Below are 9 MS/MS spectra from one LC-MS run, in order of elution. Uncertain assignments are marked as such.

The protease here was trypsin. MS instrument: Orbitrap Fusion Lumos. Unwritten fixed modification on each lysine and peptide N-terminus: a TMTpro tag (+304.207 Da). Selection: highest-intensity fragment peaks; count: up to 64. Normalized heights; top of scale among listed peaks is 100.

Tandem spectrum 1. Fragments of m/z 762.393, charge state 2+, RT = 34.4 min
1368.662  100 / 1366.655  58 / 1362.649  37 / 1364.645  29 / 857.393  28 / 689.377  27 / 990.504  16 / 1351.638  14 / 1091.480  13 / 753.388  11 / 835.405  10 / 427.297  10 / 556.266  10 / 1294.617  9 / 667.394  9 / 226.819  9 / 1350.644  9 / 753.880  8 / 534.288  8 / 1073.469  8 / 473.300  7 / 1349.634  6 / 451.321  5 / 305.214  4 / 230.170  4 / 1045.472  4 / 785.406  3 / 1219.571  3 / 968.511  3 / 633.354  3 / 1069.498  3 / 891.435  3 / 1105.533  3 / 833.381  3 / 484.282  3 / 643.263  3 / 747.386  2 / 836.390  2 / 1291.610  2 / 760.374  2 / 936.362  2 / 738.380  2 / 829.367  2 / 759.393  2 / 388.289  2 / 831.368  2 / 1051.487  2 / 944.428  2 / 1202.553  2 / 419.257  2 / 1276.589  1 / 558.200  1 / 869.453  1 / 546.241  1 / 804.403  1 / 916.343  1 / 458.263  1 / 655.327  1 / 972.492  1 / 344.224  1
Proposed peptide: NDVSDSEK, carrying a sodium ion in place of a proton (+21.982 Da) at an undetermined site, probability 90%
Peak identities:
* 305.21 = whole tag
* 419.26 = b1
* 451.32 = y1
* 534.29 = b2
* 633.35 = b3
* 689.38 = y3
* 753.39 = parent-H2O(2+)
* 753.88 = parent-NH3(2+)
* 804.40 = y4
* 835.41 = b5
* 891.44 = y5
* 972.49 = y6-H2O
* 990.50 = y6
* 1045.47 = a7
* 1073.47 = b7
* 1105.53 = y7

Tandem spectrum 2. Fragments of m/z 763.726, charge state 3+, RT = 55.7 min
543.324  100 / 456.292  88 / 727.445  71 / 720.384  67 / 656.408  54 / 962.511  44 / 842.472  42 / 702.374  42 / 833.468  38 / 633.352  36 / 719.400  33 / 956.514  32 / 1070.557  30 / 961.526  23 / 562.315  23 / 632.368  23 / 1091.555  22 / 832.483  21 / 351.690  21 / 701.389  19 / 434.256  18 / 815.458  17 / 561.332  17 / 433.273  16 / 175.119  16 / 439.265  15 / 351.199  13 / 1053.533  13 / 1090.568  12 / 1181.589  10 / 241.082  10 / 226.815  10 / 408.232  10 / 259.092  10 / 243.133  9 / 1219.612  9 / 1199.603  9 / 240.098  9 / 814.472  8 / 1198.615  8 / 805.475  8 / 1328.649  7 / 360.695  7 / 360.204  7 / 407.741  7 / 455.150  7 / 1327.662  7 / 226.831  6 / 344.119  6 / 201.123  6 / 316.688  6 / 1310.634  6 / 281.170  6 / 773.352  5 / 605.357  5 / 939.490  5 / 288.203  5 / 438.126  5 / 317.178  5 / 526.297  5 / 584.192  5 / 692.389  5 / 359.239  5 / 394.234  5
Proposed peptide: QQASLEEQ[Deamidated]NNDALSPAIR, probability 90%
Modifications: deamidation on Q8
Elemental formula: C89[13C]7H158N26[15N]2O36
Cleavages seen: 17 of 17
Order not fixed by the main ion series: none
Peak identities:
* 175.12 = y1
* 201.12 = internal SL
* 241.08 = internal EE-H2O
* 243.13 = internal LE
* 259.09 = internal EE
* 288.20 = y2
* 344.12 = internal NND
* 359.24 = y3
* 433.27 = b1
* 439.27 = y4-NH3
* 456.29 = y4
* 526.30 = y5-NH3
* 543.32 = y5
* 561.33 = b2
* 632.37 = b3
* 656.41 = y6
* 701.39 = b4-H2O
* 702.37 = b4-NH3
* 719.40 = b4
* 727.45 = y7
* 814.47 = b5-H2O
* 815.46 = b5-NH3
* 832.48 = b5
* 842.47 = y8
* 939.49 = y9-NH3
* 956.51 = y9
* 961.53 = b6
* 1053.53 = y10-NH3
* 1070.56 = y10
* 1090.57 = b7
* 1181.59 = y11-H2O
* 1199.60 = y11
* 1219.61 = b8
* 1310.63 = y12-H2O
* 1328.65 = y12

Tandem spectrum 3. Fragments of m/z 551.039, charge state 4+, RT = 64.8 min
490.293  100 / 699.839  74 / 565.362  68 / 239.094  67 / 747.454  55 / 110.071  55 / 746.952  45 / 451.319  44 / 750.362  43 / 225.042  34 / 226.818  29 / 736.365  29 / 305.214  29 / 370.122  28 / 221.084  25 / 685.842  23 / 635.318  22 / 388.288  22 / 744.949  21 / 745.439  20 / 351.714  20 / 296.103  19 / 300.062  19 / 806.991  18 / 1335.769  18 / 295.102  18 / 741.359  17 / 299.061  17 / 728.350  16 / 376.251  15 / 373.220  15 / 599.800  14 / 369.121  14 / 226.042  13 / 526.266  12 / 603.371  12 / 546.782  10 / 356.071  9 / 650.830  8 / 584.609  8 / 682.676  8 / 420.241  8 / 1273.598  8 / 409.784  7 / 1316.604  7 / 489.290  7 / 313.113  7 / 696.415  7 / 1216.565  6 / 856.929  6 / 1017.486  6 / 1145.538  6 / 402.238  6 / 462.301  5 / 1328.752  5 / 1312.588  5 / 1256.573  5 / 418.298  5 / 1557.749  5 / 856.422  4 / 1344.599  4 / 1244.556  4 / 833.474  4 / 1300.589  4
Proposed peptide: ANPWQQFAETHNK, carrying a sodium ion in place of a proton (+21.982 Da) at an undetermined site, probability 90%
Peak identities:
* 110.07 = immonium H
* 305.21 = whole tag
* 351.71 = y3(2+)
* 376.25 = b1
* 402.24 = y4(2+)
* 451.32 = y1
* 462.30 = a2
* 490.29 = b2
* 546.78 = parent-NH3(4+)
* 565.36 = y2
* 650.83 = y8(2+)
* 856.42 = y11(2+)
* 856.93 = y11(2+) M+1

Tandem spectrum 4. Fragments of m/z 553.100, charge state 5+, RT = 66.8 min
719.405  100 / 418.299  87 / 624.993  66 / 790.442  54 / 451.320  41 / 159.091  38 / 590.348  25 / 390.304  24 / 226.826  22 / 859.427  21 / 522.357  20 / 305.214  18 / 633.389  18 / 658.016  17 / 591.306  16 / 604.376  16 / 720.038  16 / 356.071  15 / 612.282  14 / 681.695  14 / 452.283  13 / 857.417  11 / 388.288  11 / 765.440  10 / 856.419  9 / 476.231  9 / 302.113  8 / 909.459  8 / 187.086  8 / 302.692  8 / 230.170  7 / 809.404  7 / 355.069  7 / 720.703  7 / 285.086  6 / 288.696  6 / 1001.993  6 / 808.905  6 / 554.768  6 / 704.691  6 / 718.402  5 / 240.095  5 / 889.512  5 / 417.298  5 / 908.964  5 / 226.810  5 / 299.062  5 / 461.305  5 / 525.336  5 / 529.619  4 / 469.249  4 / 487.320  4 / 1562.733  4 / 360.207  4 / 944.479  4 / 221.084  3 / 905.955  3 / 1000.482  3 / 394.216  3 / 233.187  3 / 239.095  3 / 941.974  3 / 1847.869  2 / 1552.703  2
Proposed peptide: LWDAVTGQHDKDDQAK with a sodium ion in place of a proton (+21.982 Da) (unlocalised), probability 90%
Peak identities:
* 159.09 = immonium W
* 302.11 = internal WD
* 305.21 = whole tag
* 390.30 = a1
* 418.30 = b1
* 451.32 = y1
* 522.36 = y2
* 529.62 = y8(3+)
* 591.31 = y10(3+)
* 604.38 = b2
* 624.99 = y11(3+)
* 633.39 = y3-NH3
* 658.02 = y12(3+)
* 681.70 = y13(3+)
* 704.69 = b13(3+)
* 719.41 = b3
* 720.04 = y14(3+)
* 765.44 = y4
* 790.44 = b4
* 889.51 = b5

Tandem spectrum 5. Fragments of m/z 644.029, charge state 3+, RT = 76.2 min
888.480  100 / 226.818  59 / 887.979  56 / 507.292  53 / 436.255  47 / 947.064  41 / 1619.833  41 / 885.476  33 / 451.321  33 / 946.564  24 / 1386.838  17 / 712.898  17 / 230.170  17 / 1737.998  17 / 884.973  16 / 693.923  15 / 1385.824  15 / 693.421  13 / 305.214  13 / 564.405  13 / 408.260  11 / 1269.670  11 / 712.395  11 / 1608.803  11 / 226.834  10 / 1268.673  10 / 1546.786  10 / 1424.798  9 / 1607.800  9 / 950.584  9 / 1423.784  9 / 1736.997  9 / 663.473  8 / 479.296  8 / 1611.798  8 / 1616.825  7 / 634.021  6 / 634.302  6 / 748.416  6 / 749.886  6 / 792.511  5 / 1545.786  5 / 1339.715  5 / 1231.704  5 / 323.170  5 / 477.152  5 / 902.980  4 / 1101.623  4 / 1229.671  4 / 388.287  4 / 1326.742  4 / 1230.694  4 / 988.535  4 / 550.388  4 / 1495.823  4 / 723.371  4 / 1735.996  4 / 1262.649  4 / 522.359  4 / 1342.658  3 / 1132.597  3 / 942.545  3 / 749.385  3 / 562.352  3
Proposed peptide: MAPPQISAEVLK plus a potassium ion in place of a proton (+37.956 Da), site not determined, probability 90%
Peak identities:
* 305.21 = whole tag
* 323.17 = internal PPQ
* 408.26 = a1
* 436.26 = b1
* 451.32 = y1
* 479.30 = a2
* 507.29 = b2
* 564.41 = y2
* 663.47 = y3
* 712.40 = y10(2+)
* 712.90 = y10(2+) M+1
* 942.55 = b6
* 988.54 = y6
* 1101.62 = y7
* 1229.67 = y8
* 1326.74 = y9
* 1423.78 = y10
* 1424.80 = y10 M+1

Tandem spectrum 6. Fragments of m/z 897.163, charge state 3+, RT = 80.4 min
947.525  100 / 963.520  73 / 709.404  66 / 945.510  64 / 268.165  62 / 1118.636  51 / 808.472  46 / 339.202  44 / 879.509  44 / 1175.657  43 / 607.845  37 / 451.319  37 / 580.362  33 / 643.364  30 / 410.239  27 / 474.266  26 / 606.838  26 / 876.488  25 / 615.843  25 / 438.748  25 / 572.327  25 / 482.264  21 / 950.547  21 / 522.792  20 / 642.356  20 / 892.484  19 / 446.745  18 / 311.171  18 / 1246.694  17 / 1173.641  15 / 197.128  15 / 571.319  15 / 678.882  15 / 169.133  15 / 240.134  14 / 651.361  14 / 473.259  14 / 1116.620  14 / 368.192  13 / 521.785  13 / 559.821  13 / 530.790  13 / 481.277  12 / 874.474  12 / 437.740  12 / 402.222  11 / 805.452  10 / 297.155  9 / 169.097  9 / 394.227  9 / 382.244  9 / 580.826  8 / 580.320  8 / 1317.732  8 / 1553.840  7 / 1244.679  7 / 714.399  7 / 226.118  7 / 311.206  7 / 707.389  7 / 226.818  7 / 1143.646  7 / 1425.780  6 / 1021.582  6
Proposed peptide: no peptide assigned

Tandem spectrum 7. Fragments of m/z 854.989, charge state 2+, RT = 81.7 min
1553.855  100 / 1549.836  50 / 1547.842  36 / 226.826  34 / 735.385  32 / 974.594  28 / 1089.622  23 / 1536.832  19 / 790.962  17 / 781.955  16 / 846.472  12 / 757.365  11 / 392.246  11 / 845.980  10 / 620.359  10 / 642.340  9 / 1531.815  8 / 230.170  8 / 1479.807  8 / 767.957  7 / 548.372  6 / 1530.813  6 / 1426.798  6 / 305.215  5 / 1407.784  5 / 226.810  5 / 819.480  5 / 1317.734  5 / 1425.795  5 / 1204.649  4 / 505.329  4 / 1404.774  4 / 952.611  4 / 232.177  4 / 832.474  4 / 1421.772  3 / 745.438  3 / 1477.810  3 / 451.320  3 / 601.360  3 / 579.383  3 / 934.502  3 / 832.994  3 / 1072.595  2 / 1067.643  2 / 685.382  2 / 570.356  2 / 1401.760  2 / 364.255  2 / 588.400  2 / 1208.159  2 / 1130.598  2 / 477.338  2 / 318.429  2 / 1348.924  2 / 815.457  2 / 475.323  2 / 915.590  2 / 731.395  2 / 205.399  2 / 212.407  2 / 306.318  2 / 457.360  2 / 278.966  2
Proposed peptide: SLDDFLIKQ with a sodium ion in place of a proton (+21.982 Da) (unlocalised), probability 90%
Peak identities:
* 305.22 = whole tag
* 364.26 = a1
* 392.25 = b1
* 477.34 = a2
* 505.33 = b2
* 579.38 = y2
* 620.36 = b3
* 757.37 = b4
* 781.96 = b8(2+)
* 845.98 = parent-H2O(2+)
* 846.47 = parent-NH3(2+)
* 952.61 = y5
* 1072.60 = y6-NH3
* 1089.62 = y6
* 1130.60 = b7
* 1204.65 = y7
* 1317.73 = y8

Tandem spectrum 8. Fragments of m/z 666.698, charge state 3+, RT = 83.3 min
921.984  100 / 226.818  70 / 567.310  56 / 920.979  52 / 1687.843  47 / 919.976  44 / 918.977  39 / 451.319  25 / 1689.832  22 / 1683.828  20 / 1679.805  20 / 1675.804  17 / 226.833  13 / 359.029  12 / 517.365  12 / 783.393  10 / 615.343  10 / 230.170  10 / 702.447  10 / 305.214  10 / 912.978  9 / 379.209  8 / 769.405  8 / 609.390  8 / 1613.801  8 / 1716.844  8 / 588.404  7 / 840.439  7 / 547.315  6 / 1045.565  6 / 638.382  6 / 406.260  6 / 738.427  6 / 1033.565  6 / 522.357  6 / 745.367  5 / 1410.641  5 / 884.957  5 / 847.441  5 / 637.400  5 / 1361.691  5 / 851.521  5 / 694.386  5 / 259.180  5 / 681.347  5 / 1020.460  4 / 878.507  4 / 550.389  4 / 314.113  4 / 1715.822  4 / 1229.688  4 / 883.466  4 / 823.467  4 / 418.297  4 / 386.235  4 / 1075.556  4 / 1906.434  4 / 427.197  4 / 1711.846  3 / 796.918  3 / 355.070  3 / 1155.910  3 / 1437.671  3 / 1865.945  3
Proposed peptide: TFSEAIISGEWK + a sodium ion in place of a proton (+21.982 Da) (site open), probability 40%
Peak identities:
* 305.21 = whole tag
* 406.26 = b1
* 451.32 = y1
* 615.34 = y8(2+)
* 637.40 = y2
* 769.41 = b4
* 796.92 = y11(2+)
* 840.44 = b5
* 1045.57 = y6
* 1229.69 = y8
* 1361.69 = b10

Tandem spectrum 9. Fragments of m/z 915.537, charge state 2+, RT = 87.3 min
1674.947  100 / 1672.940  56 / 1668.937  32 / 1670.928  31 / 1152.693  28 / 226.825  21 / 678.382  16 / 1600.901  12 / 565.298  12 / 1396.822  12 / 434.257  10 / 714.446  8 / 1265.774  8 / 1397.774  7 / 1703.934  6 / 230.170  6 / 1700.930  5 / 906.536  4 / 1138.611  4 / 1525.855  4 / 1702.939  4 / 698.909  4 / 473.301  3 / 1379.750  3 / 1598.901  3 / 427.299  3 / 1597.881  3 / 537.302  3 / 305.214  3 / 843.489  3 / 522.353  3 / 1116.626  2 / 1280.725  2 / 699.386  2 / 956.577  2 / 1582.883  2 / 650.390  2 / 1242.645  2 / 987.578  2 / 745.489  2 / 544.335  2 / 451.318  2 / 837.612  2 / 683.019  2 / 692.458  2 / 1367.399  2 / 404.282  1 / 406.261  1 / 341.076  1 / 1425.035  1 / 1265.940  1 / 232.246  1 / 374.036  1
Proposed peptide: EMLPVLEAVAK with a sodium ion in place of a proton (+21.982 Da) (unlocalised), probability 90%
Peak identities:
* 305.21 = whole tag
* 406.26 = a1
* 434.26 = b1
* 451.32 = y1
* 522.35 = y2
* 537.30 = a2
* 565.30 = b2
* 650.39 = a3
* 678.38 = b3
* 692.46 = y4
* 698.91 = y10(2+)
* 843.49 = y5
* 906.54 = parent-H2O(2+)
* 956.58 = y6
* 987.58 = b6
* 1138.61 = b7
* 1152.69 = y8
* 1265.77 = y9
* 1379.75 = b10
* 1396.82 = y10